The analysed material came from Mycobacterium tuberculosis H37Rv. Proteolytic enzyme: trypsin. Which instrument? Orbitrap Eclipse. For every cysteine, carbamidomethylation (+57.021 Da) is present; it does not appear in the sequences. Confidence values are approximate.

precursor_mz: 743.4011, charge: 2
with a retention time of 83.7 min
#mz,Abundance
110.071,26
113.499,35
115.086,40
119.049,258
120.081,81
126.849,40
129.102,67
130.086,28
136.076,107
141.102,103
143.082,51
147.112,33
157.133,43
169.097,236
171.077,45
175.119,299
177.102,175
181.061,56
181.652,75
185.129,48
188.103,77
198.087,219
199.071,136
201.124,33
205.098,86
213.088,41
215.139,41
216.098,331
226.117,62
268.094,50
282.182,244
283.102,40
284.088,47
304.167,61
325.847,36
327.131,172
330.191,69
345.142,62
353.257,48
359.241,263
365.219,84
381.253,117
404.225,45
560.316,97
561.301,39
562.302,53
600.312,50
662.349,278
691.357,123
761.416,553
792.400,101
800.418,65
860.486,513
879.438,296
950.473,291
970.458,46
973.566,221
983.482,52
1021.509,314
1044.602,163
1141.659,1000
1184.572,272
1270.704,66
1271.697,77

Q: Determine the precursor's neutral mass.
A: The calculation (m/z − 1.00728) × 2 returns 1484.788 Da.

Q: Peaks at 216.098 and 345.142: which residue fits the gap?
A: The difference is 129.044, which corresponds to glutamate (E), residue mass 129.043.

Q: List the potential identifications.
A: NTEPALVVTSDALR
ID confidence: 99%

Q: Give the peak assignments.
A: y1+ = 175.119 | y3+ = 359.241 | y5+ = 561.301 | y6+ = 662.349 | y7+ = 761.416 | y8+ = 860.486 | y9+ = 973.566 | y10+ = 1044.602 | y11+ = 1141.659 | y12+ = 1270.704 | b2+ = 216.098 | b3+ = 345.142 | b2-H2O+ = 198.087 | b2-NH3+ = 199.071 | b3-H2O+ = 327.131 | a2+ = 188.103 | int. PA-CO = 141.102 | int. AL-CO = 157.133 | int. PA = 169.097 | int. AL = 185.129 | int. VT = 201.124 | int. PAL = 282.182 | int. PALV = 381.253 | y12+ M+1 = 1271.697
Likely also present: GFVYAASTMGVTGAR, charge 2, m/z 744.37; its peaks: b2+ = 205.098 | b3+ = 304.167 | y4+ = 404.225 | y6+ = 560.316 | y7+ = 691.357 | y8+ = 792.400 | y9+ = 879.438 | y10+ = 950.473 | y11+ = 1021.509 | y12+ = 1184.572